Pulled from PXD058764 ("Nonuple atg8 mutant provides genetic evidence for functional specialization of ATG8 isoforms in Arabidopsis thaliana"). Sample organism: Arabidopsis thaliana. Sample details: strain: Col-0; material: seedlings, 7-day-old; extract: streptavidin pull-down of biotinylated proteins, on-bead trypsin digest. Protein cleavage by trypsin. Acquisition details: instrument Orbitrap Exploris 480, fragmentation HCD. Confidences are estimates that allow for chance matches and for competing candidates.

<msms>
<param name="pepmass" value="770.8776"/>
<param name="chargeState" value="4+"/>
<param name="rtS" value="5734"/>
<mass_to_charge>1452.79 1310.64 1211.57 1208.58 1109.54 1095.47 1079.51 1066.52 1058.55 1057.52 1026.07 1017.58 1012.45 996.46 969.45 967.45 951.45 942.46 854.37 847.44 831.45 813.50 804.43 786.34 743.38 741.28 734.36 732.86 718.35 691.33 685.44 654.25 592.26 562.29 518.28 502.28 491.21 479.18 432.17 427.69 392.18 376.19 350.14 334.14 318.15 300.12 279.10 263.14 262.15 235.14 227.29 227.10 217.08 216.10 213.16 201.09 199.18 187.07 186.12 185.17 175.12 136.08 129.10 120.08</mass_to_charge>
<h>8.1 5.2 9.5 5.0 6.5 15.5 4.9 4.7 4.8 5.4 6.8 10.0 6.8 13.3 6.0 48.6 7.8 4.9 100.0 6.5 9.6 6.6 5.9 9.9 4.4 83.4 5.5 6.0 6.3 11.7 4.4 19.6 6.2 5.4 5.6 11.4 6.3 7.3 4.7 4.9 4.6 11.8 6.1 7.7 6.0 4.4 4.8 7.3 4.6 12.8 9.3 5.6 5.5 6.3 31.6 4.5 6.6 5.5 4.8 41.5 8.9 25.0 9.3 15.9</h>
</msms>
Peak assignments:
175.12,y1
262.15,y2
376.19,y3
654.25,y5
741.28,y6
854.37,y7
427.69,y7++
967.45,y8
1066.52,y9
213.16,b2
562.29,b5
691.33,b6
1057.52,b19++
734.36,b13-NH3++
942.46,b17-NH3++
185.17,a2
187.07,internal DA
201.09,internal AE
216.10,internal SQ
217.08,internal TD
279.10,internal YD
350.14,internal YDA
392.18,internal LYD
432.17,internal TDTN
479.18,internal YDAE
136.08,imm Y
Assignment: VLYDAEISQIHQSVTDTNVILSM[Dioxidation]DNSR (toss-up, 40%)
Observed mass: 3079.481 Da